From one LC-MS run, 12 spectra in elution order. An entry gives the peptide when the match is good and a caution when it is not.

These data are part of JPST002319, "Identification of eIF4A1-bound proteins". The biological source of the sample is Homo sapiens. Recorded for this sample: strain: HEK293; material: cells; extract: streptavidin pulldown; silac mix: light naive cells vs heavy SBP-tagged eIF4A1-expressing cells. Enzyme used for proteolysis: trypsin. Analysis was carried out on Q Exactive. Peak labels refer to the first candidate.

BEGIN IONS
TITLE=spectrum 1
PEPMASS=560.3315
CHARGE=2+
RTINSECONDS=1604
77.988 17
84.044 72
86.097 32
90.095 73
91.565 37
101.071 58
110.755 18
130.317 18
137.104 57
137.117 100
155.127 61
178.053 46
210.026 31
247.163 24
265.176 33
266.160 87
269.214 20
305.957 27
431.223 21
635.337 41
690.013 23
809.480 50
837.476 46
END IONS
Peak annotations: no ion series assigned
Matches: unassigned

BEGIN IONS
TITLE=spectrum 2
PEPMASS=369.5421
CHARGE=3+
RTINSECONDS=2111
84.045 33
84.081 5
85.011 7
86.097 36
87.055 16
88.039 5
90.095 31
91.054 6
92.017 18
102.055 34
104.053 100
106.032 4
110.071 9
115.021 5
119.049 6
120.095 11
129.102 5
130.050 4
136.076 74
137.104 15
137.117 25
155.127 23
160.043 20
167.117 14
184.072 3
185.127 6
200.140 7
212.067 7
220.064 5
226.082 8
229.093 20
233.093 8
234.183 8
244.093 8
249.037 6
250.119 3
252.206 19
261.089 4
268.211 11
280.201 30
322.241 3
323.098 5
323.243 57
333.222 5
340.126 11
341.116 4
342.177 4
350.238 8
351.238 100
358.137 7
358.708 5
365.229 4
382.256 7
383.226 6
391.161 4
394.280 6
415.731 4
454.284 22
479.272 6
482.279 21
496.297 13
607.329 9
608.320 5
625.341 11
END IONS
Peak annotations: y1 +K[+8.0142] 155.127 | y2 +I 268.211 | y3 +N 382.256 | y4 +N 496.297 | y5 +E 625.341 | b2 +R[+10.0083]L 280.201 | b3 +A 351.238 | b4 +M 482.279 | y1-H2O 137.117 | y3-NH3 365.229 | y4-NH3 479.272 | y5-H2O 607.329 | y5-NH3 608.320 | b3-H2O^2+ 167.117 | a2 252.206 | a3 323.243 | a4 454.284 | int(LA) 185.127 | int(EN-H2O) 226.082 | int(NN) 229.093 | int(EN) 244.093 | int(ME) 261.089 | int(ENN-H2O) 340.126 | int(NNI) 342.177 | int(ENN) 358.137 | Imm-E-H2O 84.045 | Imm-L/I 86.097 | Imm-N 87.055 | Imm-E 102.055 | Imm-M 104.053
Matches:
#1 R[+10.0083]LAMENNIK[+8.0142] (prob. 99%)
Mods: a heavy SILAC label on R1 and a heavy SILAC label on K9
Molecular formula: C33[13C]12H81N9[15N]6O14S
Theoretical neutral mass: 1105.6033 Da
Bonds covered: 7 of 8

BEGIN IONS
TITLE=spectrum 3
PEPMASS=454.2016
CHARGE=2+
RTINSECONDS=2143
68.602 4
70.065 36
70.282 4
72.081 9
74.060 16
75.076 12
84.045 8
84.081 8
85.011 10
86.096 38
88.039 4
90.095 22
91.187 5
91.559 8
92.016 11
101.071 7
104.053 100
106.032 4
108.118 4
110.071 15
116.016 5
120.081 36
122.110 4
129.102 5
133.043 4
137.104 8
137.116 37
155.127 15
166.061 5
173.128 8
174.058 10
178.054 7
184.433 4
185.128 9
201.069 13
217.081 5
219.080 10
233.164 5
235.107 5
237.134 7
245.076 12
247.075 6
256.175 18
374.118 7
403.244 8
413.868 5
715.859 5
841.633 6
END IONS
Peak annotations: y1 +K[+8.0142] 155.127 | y2 +T 256.175 | y3 +F 403.244 | b2 +MD 247.075 | y1-H2O 137.116 | a2 219.080 | int(DEE) 374.118 | Imm-T 74.060 | Imm-E-H2O 84.045 | Imm-D 88.039 | Imm-M 104.053 | Imm-F 120.081
Matches:
#1 MDEEFTK[+8.0142] (prob. 35%)

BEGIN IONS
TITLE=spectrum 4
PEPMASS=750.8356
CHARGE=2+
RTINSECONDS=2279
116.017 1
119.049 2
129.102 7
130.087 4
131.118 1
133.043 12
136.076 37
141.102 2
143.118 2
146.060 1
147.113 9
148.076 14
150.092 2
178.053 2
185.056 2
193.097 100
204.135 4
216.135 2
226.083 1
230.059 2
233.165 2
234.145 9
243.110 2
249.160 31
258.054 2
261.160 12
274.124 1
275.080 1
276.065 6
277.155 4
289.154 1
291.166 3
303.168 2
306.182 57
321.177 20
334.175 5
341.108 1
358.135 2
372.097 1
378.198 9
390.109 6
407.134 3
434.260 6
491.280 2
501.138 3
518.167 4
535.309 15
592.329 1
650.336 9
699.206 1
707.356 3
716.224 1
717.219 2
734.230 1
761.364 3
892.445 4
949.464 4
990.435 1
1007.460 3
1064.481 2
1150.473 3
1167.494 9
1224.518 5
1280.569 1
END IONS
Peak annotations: no ion series assigned
Matches: not identified

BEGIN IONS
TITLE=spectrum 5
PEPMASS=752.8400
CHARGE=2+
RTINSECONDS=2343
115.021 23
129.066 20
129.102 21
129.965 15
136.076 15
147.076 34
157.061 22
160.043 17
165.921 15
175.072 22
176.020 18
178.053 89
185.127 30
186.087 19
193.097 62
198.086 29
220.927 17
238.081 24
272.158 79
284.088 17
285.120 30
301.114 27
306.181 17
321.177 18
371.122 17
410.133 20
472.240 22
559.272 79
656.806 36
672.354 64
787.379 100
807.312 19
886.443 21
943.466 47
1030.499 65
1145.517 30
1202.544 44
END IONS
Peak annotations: y1 +R[+10.0083] 185.127 | y2 +S 272.158 | y4 +AE 472.240 | y5 +S 559.272 | y6 +L 672.354 | y7 +D 787.379 | y8 +V 886.443 | y9 +G 943.466 | y10 +S 1030.499 | y11 +D 1145.517 | y12 +G 1202.544 | b2 +SS 175.072 | y13-H2O^2+ 656.806 | b2-H2O 157.061 | b3-H2O 285.120 | a2 147.076 | int(QG) 186.087 | int(QGD) 301.114
Matches:
#1 SSQGDSGVDLSAESR[+10.0083] (prob. 99%)
Mods: a heavy SILAC label on R15
Molecular formula: C51[13C]6H95N15[15N]4O28
Theoretical neutral mass: 1503.6677 Da
Bonds covered: 12 of 14

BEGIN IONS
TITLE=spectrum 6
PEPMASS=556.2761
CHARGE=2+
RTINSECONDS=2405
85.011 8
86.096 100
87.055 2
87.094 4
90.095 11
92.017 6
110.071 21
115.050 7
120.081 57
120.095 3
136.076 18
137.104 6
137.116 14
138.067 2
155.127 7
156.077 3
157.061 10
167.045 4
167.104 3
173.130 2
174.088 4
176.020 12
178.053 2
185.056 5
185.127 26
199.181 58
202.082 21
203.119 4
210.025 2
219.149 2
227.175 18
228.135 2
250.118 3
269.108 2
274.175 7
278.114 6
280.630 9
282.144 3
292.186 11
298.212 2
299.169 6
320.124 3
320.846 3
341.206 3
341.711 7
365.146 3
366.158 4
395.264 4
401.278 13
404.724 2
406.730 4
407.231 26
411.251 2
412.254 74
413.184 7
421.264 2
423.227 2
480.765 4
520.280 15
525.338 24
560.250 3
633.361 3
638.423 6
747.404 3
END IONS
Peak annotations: y1 +K[+8.0142] 155.127 | y2 +H 292.186 | y3 +M 423.227 | y4 +P 520.280 | y5 +L 633.361 | y6 +N 747.404 | b2 +SN 202.082 | b3 +Y 365.146 | y1-H2O 137.116 | y2-H2O 274.175 | b2-NH3 185.056 | a2 174.088 | int(PMH) 366.158 | Imm-L/I 86.096 | Imm-N 87.055 | Imm-H 110.071 | Imm-Y 136.076
Matches:
#1 SNYNLPMHK[+8.0142] (prob. 95%)
Mods: a heavy SILAC label on K9
Molecular formula: C42[13C]6H74N12[15N]2O14S
Theoretical neutral mass: 1110.5372 Da
Bonds covered: 7 of 8

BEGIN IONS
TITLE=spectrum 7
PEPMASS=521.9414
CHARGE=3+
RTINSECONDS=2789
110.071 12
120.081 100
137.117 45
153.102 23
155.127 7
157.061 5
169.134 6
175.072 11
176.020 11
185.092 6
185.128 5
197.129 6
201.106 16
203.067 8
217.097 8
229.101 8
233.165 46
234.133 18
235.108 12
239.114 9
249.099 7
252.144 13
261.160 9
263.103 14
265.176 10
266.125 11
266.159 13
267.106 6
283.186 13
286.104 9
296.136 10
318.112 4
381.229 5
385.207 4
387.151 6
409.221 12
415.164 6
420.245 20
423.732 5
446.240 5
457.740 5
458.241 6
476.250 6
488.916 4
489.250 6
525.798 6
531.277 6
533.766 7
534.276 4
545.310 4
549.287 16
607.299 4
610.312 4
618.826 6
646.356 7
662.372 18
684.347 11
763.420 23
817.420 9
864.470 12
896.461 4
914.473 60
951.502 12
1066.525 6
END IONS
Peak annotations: y1 +R[+10.0083] 185.128 | y3 +NF 446.240 | y4 +V 545.310 | y5 +T 646.356 | y7 +GN 817.420 | y8 +P 914.473 | y8^2+ 457.740 | y9^2+ +K[+8.0142] 525.798 | y11^2+ +AD 618.826 | y12^2+ +M 684.347 | y13^3+ +P 488.916 | b2 +VP 197.129 | y8-H2O 896.461 | y11-NH3^2+ 610.312 | a2 169.134 | int(MAD) 318.112 | int(PMAD) 415.164 | Imm-F 120.081 | y8^2+ M+1 458.241 | y13^3+ M+1 489.250
Matches:
#1 VPMADK[+8.0142]PGNTVNFR[+10.0083] (prob. 99%)
Mods: a heavy SILAC label on K6 and a heavy SILAC label on R14
Molecular formula: C55[13C]12H108N14[15N]6O20S
Theoretical neutral mass: 1562.7994 Da
Bonds covered: 10 of 13

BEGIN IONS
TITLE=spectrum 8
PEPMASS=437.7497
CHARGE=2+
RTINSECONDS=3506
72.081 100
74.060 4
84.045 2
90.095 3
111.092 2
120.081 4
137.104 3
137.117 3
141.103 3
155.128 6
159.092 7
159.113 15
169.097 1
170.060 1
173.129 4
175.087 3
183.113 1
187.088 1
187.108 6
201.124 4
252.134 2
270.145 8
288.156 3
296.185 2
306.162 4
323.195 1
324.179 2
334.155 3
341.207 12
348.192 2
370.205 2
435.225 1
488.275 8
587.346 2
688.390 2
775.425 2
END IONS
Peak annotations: y1 +K[+8.0142] 155.128 | y2 +W 341.207 | y3 +F 488.275 | y4 +V 587.346 | y5 +T 688.390 | y6 +S 775.425 | b2 +VS 187.108 | b3 +T 288.156 | y1-H2O 137.117 | y2-H2O 323.195 | y2-NH3 324.179 | b2-H2O 169.097 | b3-H2O 270.145 | a2 159.113 | int(TV-CO) 173.129 | int(TV-H2O) 183.113 | int(TV) 201.124 | int(FW-CO) 306.162 | int(FW) 334.155 | int(TVF) 348.192 | int(STVF) 435.225 | Imm-V 72.081 | Imm-T 74.060 | Imm-F 120.081 | Imm-W 159.092
Matches:
#1 VSTVFWK[+8.0142] (prob. 99%)
Mods: a heavy SILAC label on K7
Molecular formula: C37[13C]6H63N7[15N]2O10
Theoretical neutral mass: 873.4840 Da
Bonds covered: 6 of 6

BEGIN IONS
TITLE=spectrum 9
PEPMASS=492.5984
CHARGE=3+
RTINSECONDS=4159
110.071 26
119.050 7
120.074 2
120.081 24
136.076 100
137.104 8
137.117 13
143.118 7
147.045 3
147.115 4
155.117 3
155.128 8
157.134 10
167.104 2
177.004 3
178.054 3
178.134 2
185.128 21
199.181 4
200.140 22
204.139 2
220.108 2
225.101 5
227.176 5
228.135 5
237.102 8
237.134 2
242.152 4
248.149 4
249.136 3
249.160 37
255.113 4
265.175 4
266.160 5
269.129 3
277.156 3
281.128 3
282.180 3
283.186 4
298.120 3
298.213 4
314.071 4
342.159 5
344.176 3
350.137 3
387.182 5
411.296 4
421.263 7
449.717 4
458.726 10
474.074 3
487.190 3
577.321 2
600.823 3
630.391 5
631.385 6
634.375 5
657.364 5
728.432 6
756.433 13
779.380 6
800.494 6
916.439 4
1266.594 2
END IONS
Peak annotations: y1 +K[+8.0142] 155.128 | y2 +Q 283.186 | y4 +FF 577.321 | y6 +SD 779.380 | y7 +H 916.439 | y7^2+ 458.726 | b2 +YI 277.156 | y1-H2O 137.117 | y2-H2O 265.175 | y2-NH3 266.160 | y7-H2O^2+ 449.717 | a2 249.160 | int(LA-CO) 157.134 | int(LA) 185.128 | int(IL-CO) 199.181 | int(IL) 227.176 | int(VH) 237.134 | int(ILA) 298.213 | int(SDF) 350.137 | Imm-H 110.071 | Imm-F 120.081 | Imm-Y 136.076
Matches:
#1 YILAVHSDFFQK[+8.0142] (prob. 70%)

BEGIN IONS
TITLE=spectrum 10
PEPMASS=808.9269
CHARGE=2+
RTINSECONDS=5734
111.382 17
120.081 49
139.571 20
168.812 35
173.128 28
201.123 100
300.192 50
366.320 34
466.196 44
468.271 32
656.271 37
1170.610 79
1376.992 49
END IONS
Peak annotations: y11 1170.610 | b2 +SL 201.123 | b3 +V 300.192 | a2 173.128 | Imm-F 120.081
Matches:
#1 SLVFPWFSPGGSGLR[+10.0083] (prob. 50%)

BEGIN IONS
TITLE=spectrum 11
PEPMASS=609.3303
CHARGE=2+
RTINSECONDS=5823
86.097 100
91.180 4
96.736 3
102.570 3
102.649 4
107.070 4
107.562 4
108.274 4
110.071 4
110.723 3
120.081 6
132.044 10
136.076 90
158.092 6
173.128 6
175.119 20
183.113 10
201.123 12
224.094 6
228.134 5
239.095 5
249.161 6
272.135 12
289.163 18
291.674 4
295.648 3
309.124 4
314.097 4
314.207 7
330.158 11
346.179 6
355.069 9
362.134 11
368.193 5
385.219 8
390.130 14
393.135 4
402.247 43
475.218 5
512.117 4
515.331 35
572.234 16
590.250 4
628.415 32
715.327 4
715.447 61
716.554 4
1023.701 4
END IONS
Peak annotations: no ion series assigned
Matches: unknown

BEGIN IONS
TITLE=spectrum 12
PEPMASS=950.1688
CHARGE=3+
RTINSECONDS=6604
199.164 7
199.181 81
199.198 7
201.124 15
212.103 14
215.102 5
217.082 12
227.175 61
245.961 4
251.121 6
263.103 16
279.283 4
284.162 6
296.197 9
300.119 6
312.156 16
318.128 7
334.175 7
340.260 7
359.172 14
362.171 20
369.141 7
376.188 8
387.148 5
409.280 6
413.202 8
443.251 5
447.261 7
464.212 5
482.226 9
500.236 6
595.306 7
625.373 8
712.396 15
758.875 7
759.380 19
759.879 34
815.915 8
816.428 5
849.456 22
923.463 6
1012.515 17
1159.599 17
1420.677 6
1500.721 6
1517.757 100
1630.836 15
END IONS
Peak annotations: y5 625.373 | y6 +S 712.396 | y7 +H 849.456 | y8 +Y 1012.515 | y9 +F 1159.599 | y12 +PNF 1517.757 | y12^2+ 759.380 | y13 +L 1630.836 | y13^2+ 815.915 | b2 +LI 227.175 | b3 +L 340.260 | y12-NH3 1500.721 | b4-H2O 409.280 | a2 199.181 | int(LS) 201.124 | int(PN) 212.103 | int(DV) 215.102 | int(SE) 217.082 | int(FD) 263.103 | int(SET-H2O) 300.119 | int(SET) 318.128 | int(PNF) 359.172 | int(FDV) 362.171 | int(IFD) 376.188 | int(ILSE) 443.251 | y12^2+ M+1 759.879
Matches:
#1 LILSETSIFDVLPNFFYHSNQVVR[+10.0083] (prob. 90%)
Mods: a heavy SILAC label on R24
Molecular formula: C127[13C]6H200N28[15N]4O37
Theoretical neutral mass: 2847.4835 Da
Bonds covered: 9 of 23